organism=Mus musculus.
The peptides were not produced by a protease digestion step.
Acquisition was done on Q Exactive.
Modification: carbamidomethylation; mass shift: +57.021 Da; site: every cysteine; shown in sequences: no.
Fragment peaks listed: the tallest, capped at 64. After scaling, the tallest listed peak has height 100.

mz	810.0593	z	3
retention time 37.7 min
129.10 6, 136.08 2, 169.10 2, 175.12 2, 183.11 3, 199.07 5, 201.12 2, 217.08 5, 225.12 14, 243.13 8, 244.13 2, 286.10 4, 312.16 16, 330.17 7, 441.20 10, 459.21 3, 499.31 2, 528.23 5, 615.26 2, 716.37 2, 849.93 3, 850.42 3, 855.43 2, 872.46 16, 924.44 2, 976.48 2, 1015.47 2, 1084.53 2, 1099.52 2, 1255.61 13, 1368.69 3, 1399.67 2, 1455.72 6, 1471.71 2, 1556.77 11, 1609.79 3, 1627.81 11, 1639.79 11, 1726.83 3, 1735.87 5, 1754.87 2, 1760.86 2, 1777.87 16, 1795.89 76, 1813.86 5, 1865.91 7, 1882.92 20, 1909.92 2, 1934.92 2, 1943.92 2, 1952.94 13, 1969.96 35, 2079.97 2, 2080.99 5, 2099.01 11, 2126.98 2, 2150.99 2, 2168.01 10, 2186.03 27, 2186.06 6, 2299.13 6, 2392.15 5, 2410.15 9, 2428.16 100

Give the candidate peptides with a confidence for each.
(ac)-SISESSPAATSLPNGDCGRPRAR
Reliability: confident, 99%
Next best: none close

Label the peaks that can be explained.
2428.16 [parent] | 1795.89 [y17] | 1969.96 [y19] | 2186.03 [y21] | 1882.92 [y18] | 872.46 [y7] | 312.16 [b3-H2O] | 1777.87 [y17-H2O] | 225.12 [b2-H2O] | 1952.94 [y19-NH3] | 1255.61 [y11] | 1556.77 [y14] | 2099.01 [y20] | 1627.81 [y15] | 2168.01 [y21-H2O] | 441.20 [b4-H2O] | 243.13 [b2] | 330.17 [b3] | 1865.91 [y18-NH3] | 1455.72 [y13] | 2299.13 [y22] | 528.23 [b5-H2O] | 2080.99 [y20-H2O] | 217.08 [internal SE] | 199.07 [internal SE-H2O] | 1609.79 [y15-H2O] | 849.93 [y16^2+] | 459.21 [b4] | 1368.69 [y12] | 183.11 [internal IS-H2O] | 615.26 [b6-H2O] | 976.48 [y19-H2O^2+] | 499.31 [y4] | 175.12 [y1] | 169.10 [internal PA] | 244.13 [internal AAT] | 201.12 [internal IS] | 855.43 [y7-NH3]

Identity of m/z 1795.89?
The peak at m/z 1795.89 belongs to y17, i.e. the last 17 residues (PAATSLPNGDCGRPRAR), charge 1+.

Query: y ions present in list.
y1, y4, y7, y11, y12, y13, y14, y15, y16, y17, y18, y19, y20, y21 and y22.